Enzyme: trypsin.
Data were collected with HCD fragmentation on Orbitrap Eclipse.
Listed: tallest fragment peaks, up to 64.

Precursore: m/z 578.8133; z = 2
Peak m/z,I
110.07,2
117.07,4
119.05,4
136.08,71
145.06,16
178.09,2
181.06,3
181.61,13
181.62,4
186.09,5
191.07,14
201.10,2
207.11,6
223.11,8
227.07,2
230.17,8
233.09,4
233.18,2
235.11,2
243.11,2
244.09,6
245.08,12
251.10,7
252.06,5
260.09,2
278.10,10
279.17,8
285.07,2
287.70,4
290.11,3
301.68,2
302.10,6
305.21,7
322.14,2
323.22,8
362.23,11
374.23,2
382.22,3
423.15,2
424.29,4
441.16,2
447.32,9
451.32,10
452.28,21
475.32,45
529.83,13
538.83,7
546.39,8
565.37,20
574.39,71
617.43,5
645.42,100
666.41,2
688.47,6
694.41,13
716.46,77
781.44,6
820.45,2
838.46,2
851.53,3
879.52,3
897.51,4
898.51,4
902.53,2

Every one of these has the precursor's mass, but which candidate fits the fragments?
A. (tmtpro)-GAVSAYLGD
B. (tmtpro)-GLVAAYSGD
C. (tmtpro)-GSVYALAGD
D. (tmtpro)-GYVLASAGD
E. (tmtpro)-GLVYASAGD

It is B, (tmtpro)-GLVAAYSGD. The b and y ion matches total 2 for A, 9 for B, 2 for C, 2 for D and 4 for E.

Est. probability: 0.99
Assigned peaks: b(4) at 645.42, b(5) at 716.46, b(3) at 574.39, Y immonium at 136.08, b(2) at 475.32, SG internal at 145.06, y(2) at 191.07, b(1) at 362.23, y(3) at 278.10, a(2) at 447.32, a(3) at 546.39, YS-CO internal at 223.11, YS internal at 251.10, intact tag at 305.21, AY-CO internal at 207.11, a(5) at 688.47, a(4) at 617.43, SG-CO internal at 117.07, YS-H2O internal at 233.09, a(6) at 851.53, b(6) at 879.52, AYS internal at 322.14, y(4)-H2O at 423.15, AY internal at 235.11, y(3)-H2O at 260.09, y(4) at 441.16